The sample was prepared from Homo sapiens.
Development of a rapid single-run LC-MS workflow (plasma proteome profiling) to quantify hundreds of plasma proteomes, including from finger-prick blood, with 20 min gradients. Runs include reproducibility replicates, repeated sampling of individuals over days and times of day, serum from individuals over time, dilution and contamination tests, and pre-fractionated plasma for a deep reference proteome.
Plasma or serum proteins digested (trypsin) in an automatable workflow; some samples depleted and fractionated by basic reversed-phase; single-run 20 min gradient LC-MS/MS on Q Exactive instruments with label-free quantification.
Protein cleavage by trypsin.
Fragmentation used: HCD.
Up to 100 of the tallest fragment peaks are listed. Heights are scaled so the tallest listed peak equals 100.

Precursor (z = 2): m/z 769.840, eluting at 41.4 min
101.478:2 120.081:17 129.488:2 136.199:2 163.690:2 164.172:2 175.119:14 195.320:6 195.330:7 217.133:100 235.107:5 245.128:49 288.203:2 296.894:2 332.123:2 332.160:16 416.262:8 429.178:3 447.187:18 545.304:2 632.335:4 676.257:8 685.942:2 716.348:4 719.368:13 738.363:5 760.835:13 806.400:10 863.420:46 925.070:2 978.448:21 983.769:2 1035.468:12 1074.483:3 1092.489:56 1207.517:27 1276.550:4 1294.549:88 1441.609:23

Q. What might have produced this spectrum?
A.
  PFSDGGDGSSSEQIR, 99%

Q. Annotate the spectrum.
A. 217.133 a_2 | 1294.549 y_13 | 1092.489 y_11 | 245.128 b_2 | 863.420 y_8 | 1207.517 y_12 | 1441.609 y_14 | 978.448 y_9 | 447.187 b_4 | 120.081 F immonium | 332.160 b_3 | 175.119 y_1 | 760.835 precursor-H2O 2+ | 719.368 y_6 | 1035.468 y_10 | 806.400 y_7 | 676.257 b_7 | 416.262 y_3 | 235.107 FS internal | 632.335 y_5 | 1276.550 y_13-H2O | 1074.483 y_11-H2O | 429.178 b_4-H2O | 288.203 y_2 | 545.304 y_4